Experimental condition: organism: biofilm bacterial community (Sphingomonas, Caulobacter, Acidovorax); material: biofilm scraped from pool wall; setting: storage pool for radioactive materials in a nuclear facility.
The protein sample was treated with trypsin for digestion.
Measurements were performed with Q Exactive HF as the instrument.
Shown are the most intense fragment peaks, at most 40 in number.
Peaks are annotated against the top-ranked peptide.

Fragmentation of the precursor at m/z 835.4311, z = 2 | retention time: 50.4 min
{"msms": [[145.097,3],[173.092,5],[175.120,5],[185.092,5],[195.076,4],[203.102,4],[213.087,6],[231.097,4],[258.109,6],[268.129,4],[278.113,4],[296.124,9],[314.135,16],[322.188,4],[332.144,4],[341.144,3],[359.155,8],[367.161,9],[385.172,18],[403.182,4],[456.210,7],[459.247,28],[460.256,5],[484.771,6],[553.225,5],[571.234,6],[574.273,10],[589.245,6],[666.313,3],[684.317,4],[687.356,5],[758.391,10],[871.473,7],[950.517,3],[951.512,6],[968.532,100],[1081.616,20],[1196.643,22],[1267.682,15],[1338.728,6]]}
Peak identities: 175.120 (y1 +R); 322.188 (y2 +F); 459.247 (y3 +H); 574.273 (y4 +D); 687.356 (y5 +I); 758.391 (y6 +A); 871.473 (y7 +L); 968.532 (y8 +P); 484.771 (y8(2+)); 1081.616 (y9 +L); 1196.643 (y10 +D); 1267.682 (y11 +A); 1338.728 (y12 +A); 231.097 (b2 +ET); 332.144 (b3 +T); 403.182 (b4 +A); 589.245 (b6 +AD); 950.517 (y8-H2O); 951.512 (y8-NH3); 213.087 (b2-H2O); 314.135 (b3-H2O); 385.172 (b4-H2O); 456.210 (b5-H2O); 571.234 (b6-H2O); 684.317 (b7-H2O); 203.102 (a2); 145.097 (TA-CO internal); 173.092 (TA internal); 258.109 (AAD internal); 359.155 (TAAD internal)
Top candidate: ETTAADLPLAIDHFR 0.99
Monoisotopic mass: 1668.8471 Da
Explained intensity: 87%
Cleavages seen: 13 of 14
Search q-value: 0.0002
Observed mass: 1668.848 Da
Order not shown by the fragments: E1-T2